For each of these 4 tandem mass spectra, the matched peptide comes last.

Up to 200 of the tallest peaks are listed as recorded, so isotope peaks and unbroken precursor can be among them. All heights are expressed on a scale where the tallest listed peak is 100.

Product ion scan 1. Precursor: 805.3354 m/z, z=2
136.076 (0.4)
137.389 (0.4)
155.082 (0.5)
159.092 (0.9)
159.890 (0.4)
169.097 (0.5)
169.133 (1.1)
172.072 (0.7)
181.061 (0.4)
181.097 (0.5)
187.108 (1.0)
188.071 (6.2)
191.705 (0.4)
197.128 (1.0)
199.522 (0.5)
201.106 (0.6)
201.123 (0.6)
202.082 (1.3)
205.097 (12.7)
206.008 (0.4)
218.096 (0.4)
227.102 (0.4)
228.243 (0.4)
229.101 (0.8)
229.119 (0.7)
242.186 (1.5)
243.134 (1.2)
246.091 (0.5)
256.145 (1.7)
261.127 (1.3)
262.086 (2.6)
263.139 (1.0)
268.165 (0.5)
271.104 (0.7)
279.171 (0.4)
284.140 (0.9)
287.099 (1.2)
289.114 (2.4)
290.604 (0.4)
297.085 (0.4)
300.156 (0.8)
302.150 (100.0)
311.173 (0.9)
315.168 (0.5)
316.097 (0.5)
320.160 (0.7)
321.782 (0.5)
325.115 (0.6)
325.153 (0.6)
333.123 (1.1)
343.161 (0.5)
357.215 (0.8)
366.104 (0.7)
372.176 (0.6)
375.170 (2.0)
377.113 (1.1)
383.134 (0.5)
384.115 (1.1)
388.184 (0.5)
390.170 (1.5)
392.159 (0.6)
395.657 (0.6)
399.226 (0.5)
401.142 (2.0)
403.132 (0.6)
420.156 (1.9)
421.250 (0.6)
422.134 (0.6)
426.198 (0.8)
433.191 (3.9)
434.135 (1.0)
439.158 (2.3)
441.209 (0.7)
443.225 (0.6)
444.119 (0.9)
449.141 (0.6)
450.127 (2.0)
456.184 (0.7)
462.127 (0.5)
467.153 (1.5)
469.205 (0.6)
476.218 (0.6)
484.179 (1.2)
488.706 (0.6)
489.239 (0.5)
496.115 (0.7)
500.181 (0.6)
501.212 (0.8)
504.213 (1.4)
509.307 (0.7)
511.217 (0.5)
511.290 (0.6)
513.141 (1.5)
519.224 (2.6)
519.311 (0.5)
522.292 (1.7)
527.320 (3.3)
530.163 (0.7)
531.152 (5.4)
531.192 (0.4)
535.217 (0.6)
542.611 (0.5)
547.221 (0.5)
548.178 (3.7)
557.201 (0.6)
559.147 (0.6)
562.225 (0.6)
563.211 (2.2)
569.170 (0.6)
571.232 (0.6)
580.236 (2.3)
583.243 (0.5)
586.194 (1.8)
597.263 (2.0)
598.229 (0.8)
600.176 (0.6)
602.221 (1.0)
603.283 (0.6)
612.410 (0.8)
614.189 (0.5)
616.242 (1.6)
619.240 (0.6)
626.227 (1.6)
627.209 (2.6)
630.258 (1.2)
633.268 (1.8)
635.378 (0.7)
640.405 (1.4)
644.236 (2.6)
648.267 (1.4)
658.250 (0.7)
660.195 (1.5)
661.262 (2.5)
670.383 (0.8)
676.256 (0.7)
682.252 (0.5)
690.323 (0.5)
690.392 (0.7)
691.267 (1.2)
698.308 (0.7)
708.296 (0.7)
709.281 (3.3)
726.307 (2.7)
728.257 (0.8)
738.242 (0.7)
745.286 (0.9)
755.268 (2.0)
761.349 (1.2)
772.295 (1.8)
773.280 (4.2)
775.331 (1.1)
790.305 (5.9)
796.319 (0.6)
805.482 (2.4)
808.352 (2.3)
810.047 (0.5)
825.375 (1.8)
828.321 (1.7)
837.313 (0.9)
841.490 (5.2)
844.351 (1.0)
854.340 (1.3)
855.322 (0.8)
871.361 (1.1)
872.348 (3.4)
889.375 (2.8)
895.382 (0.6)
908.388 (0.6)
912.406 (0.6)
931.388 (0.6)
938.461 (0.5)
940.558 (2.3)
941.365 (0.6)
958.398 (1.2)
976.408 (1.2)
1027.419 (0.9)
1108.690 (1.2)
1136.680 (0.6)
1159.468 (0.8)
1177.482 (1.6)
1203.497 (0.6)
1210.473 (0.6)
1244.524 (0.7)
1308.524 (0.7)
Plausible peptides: {"NGDNM[Oxidation]LEVSSNMPW": "99%"}
Species: Caenorhabditis elegans
Observed mass: 1608.656 Da
Assignments:
* 159.092 = immonium W
* 169.097 = internal VS-H2O
* 172.072 = b2
* 187.108 = internal VS
* 201.106 = internal MP-CO
* 201.123 = internal EV-CO
* 202.082 = internal SN
* 205.097 = y1
* 218.096 = internal NM-CO
* 229.101 = internal MP
* 229.119 = internal EV
* 243.134 = internal LE
* 246.091 = internal NM
* 261.127 = internal M[Oxidation]L
* 262.086 = internal NM[Oxidation]
* 271.104 = internal SSN-H2O
* 284.140 = y2-H2O
* 287.099 = b3
* 289.114 = internal SSN
* 302.150 = y2
* 333.123 = internal SNM
* 375.170 = internal NM[Oxidation]L
* 377.113 = internal DNM[Oxidation]
* 383.134 = b4-H2O
* 384.115 = b4-NH3
* 388.184 = internal VSSN
* 390.170 = internal M[Oxidation]LE
* 401.142 = b4
* 420.156 = internal SSNM
* 433.191 = y3
* 434.135 = internal GDNM[Oxidation]
* 484.179 = b5-CH4SO
* 489.239 = internal M[Oxidation]LEV
* 504.213 = internal NM[Oxidation]LE
* 530.163 = b5-H2O
* 531.152 = b5-NH3
* 548.178 = b5
* 597.263 = b6-CH4SO
* 633.268 = a6
* 644.236 = b6-NH3
* 661.262 = b6
* 726.307 = b7-CH4SO
* 772.295 = b7-H2O
* 773.280 = b7-NH3
* 790.305 = b7
* 825.375 = b8-CH4SO
* 871.361 = b8-H2O
* 872.348 = b8-NH3
* 889.375 = b8
* 912.406 = b9-CH4SO
* 958.398 = b9-H2O
* 976.408 = b9
* 1159.468 = b11-H2O
* 1177.482 = b11
* 1244.524 = b12-CH4SO
* 1308.524 = b12

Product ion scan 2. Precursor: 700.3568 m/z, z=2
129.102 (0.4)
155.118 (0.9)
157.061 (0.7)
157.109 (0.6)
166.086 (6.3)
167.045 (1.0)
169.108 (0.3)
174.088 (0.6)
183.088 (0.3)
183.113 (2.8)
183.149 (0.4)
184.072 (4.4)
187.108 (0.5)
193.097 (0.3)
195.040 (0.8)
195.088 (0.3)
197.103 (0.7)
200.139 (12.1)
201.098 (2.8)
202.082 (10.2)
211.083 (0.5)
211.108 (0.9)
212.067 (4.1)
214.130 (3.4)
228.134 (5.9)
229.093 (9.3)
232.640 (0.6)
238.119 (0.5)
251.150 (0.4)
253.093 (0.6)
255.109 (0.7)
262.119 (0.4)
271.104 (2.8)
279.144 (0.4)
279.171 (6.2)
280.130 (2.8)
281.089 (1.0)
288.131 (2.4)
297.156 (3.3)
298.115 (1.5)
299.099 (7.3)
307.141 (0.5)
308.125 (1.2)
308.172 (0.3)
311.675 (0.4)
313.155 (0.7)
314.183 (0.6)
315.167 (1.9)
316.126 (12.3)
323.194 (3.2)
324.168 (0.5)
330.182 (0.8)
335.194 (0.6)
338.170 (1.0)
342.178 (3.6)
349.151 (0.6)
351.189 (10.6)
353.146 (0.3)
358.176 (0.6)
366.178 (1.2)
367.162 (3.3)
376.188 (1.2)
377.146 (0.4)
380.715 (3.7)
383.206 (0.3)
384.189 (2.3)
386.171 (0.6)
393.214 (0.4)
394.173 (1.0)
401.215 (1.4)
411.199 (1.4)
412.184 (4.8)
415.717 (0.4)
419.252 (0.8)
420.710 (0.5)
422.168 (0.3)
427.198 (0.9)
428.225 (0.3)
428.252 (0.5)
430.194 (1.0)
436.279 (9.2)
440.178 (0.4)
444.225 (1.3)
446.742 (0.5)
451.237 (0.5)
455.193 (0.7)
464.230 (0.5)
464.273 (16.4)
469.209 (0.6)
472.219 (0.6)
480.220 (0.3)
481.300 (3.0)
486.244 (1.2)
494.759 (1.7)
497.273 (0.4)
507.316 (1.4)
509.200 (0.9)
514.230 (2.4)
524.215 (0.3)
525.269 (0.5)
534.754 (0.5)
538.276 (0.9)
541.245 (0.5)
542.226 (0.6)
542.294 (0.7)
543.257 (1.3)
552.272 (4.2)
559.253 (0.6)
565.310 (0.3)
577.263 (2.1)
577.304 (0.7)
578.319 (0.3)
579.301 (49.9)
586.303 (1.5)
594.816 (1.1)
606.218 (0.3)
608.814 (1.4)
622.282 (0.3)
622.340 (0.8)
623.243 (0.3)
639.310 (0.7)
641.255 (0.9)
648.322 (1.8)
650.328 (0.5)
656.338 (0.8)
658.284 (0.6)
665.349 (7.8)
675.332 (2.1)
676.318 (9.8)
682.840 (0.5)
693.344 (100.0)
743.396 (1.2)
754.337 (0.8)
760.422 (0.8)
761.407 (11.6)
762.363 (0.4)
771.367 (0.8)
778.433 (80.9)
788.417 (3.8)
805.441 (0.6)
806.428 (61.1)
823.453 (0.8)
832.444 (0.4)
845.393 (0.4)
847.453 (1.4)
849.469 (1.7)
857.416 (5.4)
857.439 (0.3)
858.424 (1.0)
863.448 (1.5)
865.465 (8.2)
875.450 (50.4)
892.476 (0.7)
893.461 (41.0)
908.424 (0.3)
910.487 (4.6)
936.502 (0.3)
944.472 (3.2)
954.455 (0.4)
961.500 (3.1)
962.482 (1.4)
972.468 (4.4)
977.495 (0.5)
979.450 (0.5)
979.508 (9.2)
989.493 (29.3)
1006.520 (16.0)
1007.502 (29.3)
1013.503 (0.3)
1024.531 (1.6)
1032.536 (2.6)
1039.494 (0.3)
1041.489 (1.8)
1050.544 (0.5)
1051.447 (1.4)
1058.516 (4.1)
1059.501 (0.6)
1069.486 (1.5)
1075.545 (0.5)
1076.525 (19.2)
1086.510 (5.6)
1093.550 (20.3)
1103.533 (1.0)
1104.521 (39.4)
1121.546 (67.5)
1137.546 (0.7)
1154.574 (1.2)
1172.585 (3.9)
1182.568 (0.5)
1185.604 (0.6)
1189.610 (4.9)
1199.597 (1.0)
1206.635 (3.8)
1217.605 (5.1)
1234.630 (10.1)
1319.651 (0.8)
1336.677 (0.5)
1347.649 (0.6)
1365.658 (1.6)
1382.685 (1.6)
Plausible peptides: {"RGHLDNISNNLF": "99%"}
Species: Caenorhabditis elegans
Observed mass: 1398.699 Da
Assignments:
* 166.086 = y1
* 174.088 = internal SN-CO
* 184.072 = internal SN-H2O
* 195.088 = internal GH
* 197.103 = b2-NH3
* 200.139 = internal NI-CO
* 201.098 = internal NN-CO
* 202.082 = internal SN
* 214.130 = b2
* 228.134 = internal NI
* 229.093 = internal NN
* 251.150 = internal HL
* 279.171 = y2
* 297.156 = internal NIS-H2O
* 298.115 = internal SNN-H2O
* 308.172 = internal GHL
* 315.167 = internal NIS
* 316.126 = internal SNN
* 323.194 = a3
* 338.170 = b6-H2O++
* 342.178 = internal NNL
* 351.189 = b3
* 366.178 = internal HLD
* 376.188 = y3-NH3
* 393.214 = y3
* 430.194 = internal DNIS
* 436.279 = a4
* 464.273 = b4
* 480.220 = internal HLDN
* 552.272 = b10-H2O++
* 577.263 = y5-NH3
* 579.301 = b5
* 608.814 = b11-H2O++
* 665.349 = a6
* 675.332 = b6-H2O
* 676.318 = b6-NH3
* 693.344 = b6
* 778.433 = a7
* 788.417 = b7-H2O
* 806.428 = b7
* 865.465 = a8
* 875.450 = b8-H2O
* 893.461 = b8
* 979.508 = a9
* 989.493 = b9-H2O
* 1007.502 = b9
* 1093.550 = a10
* 1103.533 = b10-H2O
* 1104.521 = b10-NH3
* 1121.546 = b10
* 1206.635 = a11
* 1217.605 = b11-NH3
* 1234.630 = b11

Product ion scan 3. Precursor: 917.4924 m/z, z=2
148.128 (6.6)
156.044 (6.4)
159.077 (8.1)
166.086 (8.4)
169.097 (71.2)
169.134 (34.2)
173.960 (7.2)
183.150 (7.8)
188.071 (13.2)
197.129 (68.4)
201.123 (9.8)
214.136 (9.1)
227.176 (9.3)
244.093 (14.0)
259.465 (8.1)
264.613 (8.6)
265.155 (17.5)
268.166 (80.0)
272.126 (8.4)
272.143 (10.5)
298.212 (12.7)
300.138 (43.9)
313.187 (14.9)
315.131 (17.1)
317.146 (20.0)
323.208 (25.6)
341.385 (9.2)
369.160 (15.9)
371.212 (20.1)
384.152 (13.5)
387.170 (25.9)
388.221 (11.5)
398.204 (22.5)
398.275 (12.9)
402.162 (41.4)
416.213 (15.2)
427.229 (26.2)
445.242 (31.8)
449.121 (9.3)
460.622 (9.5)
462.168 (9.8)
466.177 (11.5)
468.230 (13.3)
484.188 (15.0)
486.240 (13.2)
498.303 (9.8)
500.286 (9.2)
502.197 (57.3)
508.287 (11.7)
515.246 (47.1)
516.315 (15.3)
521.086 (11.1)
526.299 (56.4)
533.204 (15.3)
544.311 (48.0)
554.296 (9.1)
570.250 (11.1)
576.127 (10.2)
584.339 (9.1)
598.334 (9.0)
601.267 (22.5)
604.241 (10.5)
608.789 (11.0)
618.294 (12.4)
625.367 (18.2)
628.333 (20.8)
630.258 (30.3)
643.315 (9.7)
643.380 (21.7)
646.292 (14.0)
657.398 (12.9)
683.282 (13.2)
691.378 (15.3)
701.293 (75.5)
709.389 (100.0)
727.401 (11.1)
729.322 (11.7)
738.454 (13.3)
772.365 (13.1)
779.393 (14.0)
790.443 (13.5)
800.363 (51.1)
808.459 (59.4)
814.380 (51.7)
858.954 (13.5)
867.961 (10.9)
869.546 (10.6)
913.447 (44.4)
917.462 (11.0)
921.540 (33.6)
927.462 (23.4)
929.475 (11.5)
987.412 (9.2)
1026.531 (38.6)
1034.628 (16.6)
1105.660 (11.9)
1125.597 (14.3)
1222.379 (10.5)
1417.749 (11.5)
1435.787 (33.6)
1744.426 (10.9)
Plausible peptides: {"VPAMSDQAIIVKGTGTVF": "99%"}
Species: Caenorhabditis elegans
Observed mass: 1832.970 Da
Assignments:
* 166.086 = y1
* 169.134 = a2
* 197.129 = b2
* 265.155 = y2
* 268.166 = b3
* 298.212 = internal AII
* 300.138 = internal PAM
* 313.187 = internal QAI
* 315.131 = internal DQA
* 317.146 = internal GTGT
* 387.170 = internal PAMS
* 398.275 = internal IVKG
* 402.162 = internal SDQA
* 462.168 = internal MSDQ
* 468.230 = b5-H2O
* 486.240 = b5
* 502.197 = internal PAMSD
* 601.267 = b6
* 630.258 = internal PAMSDQ
* 691.378 = y7-H2O
* 709.389 = y7
* 729.322 = b7
* 772.365 = a8
* 790.443 = y8-H2O
* 800.363 = b8
* 808.459 = y8
* 858.954 = y17-H2O++
* 867.961 = y17++
* 913.447 = b9
* 921.540 = y9
* 1026.531 = b10
* 1034.628 = y10
* 1105.660 = y11
* 1125.597 = b11
* 1435.787 = y14

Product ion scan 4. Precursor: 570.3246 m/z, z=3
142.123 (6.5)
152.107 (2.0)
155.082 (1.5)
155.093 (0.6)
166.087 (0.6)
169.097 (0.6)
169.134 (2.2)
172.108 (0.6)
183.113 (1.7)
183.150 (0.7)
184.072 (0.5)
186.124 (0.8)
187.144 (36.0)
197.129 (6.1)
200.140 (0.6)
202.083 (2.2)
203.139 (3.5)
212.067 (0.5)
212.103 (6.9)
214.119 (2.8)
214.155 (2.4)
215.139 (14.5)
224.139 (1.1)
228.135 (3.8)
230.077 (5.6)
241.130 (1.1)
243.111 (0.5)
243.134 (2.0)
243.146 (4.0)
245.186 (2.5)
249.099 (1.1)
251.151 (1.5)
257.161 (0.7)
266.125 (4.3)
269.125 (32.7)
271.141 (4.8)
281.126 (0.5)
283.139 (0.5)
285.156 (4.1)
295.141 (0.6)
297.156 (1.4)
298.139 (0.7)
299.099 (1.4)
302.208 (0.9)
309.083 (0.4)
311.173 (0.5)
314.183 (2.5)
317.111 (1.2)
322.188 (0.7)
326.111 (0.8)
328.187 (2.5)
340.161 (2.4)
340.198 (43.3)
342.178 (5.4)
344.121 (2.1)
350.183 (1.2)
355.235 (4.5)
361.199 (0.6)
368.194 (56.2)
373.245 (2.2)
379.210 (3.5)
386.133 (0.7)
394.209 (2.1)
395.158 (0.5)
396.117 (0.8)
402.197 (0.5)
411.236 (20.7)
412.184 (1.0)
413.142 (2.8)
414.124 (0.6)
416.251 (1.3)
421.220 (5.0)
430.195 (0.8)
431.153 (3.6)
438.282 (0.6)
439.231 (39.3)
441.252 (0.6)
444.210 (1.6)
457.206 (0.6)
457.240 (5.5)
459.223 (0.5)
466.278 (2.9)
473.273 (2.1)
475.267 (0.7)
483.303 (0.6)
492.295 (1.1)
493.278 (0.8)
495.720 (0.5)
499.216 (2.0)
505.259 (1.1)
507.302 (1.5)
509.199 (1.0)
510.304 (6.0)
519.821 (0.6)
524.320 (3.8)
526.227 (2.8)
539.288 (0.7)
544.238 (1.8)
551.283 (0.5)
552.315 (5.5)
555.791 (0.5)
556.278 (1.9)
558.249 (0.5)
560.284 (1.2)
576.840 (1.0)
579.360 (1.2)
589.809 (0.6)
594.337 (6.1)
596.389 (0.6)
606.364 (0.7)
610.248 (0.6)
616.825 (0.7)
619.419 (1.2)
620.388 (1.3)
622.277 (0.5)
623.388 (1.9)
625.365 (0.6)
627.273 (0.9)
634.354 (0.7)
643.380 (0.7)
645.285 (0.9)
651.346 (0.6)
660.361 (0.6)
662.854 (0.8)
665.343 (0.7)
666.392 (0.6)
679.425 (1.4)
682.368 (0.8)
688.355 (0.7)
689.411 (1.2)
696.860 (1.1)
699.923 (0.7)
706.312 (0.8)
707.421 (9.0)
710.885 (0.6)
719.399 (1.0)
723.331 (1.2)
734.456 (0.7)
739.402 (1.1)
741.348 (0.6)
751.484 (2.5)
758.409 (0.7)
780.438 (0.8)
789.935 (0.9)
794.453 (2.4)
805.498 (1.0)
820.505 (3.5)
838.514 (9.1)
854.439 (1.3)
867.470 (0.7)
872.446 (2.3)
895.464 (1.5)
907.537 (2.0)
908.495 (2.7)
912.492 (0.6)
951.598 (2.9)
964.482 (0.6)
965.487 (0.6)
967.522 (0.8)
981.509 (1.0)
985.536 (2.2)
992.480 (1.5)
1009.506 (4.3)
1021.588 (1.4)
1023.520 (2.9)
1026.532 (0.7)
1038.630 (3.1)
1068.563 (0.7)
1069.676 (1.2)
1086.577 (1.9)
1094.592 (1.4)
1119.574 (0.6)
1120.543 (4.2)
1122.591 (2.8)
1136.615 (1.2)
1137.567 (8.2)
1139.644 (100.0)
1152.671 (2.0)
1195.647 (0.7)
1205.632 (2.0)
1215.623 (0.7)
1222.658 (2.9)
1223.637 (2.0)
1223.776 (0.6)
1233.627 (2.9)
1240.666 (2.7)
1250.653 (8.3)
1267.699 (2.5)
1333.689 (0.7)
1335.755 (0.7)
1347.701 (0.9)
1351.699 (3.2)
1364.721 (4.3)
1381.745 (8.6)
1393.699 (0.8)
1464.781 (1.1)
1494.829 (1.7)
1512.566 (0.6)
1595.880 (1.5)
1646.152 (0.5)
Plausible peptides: {"ITINDNSISKIHQIL": "99%"}
Species: Caenorhabditis elegans
Observed mass: 1707.952 Da
Assignments:
* 187.144 = a2
* 197.129 = b2-H2O
* 215.139 = b2
* 245.186 = y2
* 355.235 = y3-H2O
* 373.245 = y3
* 492.295 = y4-H2O
* 493.278 = y4-NH3
* 510.304 = y4
* 519.821 = y9++
* 539.288 = b5-H2O
* 576.840 = y10++
* 606.364 = y5-NH3
* 623.388 = y5
* 634.354 = y11++
* 682.368 = y12-H2O++
* 734.456 = y6-NH3
* 739.402 = y13-NH3++
* 741.348 = b7-NH3
* 751.484 = y6
* 780.438 = b14-H2O++
* 789.935 = y14-NH3++
* 820.505 = y7-H2O
* 838.514 = y7
* 951.598 = y8
* 1038.630 = y9
* 1068.563 = b10-H2O
* 1086.577 = b10
* 1152.671 = y10
* 1267.699 = y11
* 1364.721 = y12-NH3
* 1381.745 = y12
* 1464.781 = b13
* 1494.829 = y13
* 1595.880 = y14

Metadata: The sample originates from Caenorhabditis elegans. The proteins had been digested by chymotrypsin.